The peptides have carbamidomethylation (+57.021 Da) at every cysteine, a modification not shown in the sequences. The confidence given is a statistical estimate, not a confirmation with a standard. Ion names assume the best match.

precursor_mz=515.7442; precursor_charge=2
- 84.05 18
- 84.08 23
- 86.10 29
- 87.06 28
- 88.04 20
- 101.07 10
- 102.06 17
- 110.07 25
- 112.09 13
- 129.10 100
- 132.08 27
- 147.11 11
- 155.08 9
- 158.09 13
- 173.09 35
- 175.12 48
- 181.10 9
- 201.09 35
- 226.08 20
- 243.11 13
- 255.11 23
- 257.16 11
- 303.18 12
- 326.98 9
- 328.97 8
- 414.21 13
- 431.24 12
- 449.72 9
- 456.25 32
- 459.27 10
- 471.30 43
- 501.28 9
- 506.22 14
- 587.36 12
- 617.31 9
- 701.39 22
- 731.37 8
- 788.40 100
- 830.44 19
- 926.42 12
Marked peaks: {"y_1 +R": 175.12, "y_2 +Q": 303.18, "y_3 +Q": 431.24, "y_4 +W": 617.31, "y_5 +N": 731.37, "b_2 +NQ": 243.11, "y_1-NH3": 158.09, "y_3-NH3": 414.21, "b_2-NH3": 226.08, "a_1": 87.06, "Imm-Q-NH3": 84.05, "Imm-Q": 101.07, "Imm-R-NH3": 112.09}
What it could be:
1. NQGNWQQR | very strong
PTMs: none
Monoisotopic mass: 1029.4740 Da
Intensity explained: 24%
Bonds covered: 6 of 7
Neutral mass: 1029.474 Da

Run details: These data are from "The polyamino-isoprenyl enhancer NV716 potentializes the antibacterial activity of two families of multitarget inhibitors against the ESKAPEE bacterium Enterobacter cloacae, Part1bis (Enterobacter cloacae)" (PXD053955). Sample organism: Enterobacter cloacae. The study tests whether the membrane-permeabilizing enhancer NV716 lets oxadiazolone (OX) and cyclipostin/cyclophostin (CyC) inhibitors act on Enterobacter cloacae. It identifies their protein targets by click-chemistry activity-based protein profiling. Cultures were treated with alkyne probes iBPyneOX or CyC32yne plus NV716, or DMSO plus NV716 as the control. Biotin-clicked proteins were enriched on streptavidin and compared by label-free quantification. Cells treated overnight with probe plus NV716 were bead-lysed, clicked to desthiobiotin-PEG3-azide and enriched on streptavidin. Proteins ran briefly into a NuPAGE gel and were trypsin digested. LC-MS/MS ran on a Q Exactive Plus with HCD, label-free quantification. Conditions of this sample: strain: ATCC 23355; material: cell lysate; extract: streptavidin enrichment of click-labelled proteins. Proteolysis: trypsin. Mass spectrometer used: Q Exactive Plus. Fragments with a clear isotope pattern were recalculated as singly charged ions.